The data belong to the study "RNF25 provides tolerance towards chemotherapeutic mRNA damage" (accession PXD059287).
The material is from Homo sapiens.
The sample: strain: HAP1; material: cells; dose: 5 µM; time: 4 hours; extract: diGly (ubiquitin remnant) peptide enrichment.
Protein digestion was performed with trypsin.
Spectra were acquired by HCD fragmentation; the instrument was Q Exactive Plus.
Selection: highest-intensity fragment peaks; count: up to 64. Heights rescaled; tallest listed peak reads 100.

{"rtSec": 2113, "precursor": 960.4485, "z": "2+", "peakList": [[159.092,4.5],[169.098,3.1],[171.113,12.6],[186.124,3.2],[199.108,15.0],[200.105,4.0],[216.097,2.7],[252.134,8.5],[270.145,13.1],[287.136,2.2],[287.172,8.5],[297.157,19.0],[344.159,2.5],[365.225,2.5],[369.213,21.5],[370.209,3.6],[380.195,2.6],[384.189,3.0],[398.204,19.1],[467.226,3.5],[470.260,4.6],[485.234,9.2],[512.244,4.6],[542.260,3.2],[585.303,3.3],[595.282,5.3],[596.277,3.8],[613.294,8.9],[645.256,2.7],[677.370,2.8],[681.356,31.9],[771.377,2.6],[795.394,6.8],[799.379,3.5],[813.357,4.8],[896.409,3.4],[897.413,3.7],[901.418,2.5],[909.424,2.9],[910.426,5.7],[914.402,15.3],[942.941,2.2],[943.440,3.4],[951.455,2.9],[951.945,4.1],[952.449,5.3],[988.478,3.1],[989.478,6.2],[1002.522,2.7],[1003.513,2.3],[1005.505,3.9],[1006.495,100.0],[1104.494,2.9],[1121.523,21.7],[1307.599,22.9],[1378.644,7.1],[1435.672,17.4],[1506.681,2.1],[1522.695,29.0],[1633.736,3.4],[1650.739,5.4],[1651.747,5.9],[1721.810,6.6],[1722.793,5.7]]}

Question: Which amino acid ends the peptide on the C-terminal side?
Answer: Arginine (R).

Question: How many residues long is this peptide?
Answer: Peptide length = 18 residues.

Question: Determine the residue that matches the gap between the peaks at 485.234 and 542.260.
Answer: Gap: 57.026 | Match: glycine (G) | Residue mass: 57.021

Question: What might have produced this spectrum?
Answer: TPAQSGAWDPNNPNTPSR[Label:13C(6)15N(4)] 99%

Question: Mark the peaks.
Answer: 1006.495 is y9+; 681.356 is y6+; 1522.695 is y14+; 1307.599 is y11+; 1121.523 is y10+; 369.213 is y3+; 398.204 is b4+; 297.157 is int. PAQ; 1435.672 is y13+; 914.402 is b9+; 199.108 is b2+; 270.145 is b3+; 171.113 is a2+; 485.234 is b5+; 613.294 is b7+; 252.134 is b3-H2O+; 1378.644 is y12+; 795.394 is y7+; 989.478 is y9-NH3+; 1651.747 is y15+ isotope; 1650.739 is y15+; 595.282 is b7-H2O+; 470.260 is y4+; 512.244 is int. PAQSGA; 159.092 is immonium W; 200.105 is int. AQ; 370.209 is a4+; 799.379 is b8+; 467.226 is b5-H2O+; 1633.736 is y15-NH3+; 585.303 is a7+; 542.260 is b6+; 169.098 is int. PA; 988.478 is y9-H2O+; 384.189 is int. PAQS; 1104.494 is y10-NH3+; 216.097 is int. QS; 771.377 is a8+; 380.195 is b4-H2O+; 901.418 is y17-NH3++; 344.159 is int. AQSG; 287.136 is int. AQS

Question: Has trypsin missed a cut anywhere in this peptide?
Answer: No missed sites.

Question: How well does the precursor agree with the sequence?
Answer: The deviation from the calculated m/z of 960.4471 is +1.4 ppm.

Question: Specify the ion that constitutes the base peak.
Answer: The ion y9+ gives the peak at m/z 1006.495; it corresponds to the last 9 residues (PNNPNTPSR), charge 1+.

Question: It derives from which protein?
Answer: Transcription elongation factor SPT5 (SUPT5H, O00267), residues 814 to 831.